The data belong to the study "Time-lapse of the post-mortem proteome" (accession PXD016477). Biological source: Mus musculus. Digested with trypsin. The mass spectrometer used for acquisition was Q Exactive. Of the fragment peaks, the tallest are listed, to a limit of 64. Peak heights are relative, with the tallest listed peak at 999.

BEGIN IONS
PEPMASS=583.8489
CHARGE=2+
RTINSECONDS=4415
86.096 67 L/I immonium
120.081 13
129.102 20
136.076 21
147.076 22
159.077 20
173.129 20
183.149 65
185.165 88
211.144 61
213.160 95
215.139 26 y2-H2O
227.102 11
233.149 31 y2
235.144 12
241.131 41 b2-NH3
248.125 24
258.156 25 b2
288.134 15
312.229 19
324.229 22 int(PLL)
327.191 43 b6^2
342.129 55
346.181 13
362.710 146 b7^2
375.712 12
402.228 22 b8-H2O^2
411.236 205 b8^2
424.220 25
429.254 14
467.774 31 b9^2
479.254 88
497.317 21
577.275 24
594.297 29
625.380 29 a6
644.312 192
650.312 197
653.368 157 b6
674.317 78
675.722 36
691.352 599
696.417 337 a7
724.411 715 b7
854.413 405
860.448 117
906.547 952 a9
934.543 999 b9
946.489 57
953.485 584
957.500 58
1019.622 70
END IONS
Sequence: TRPGLQAPLLT
Certainty: confident, 98%
From protein: Collagen alpha-2(XI) chain (Col11a2, Q64739) | Measured neutral mass: 1165.683 Da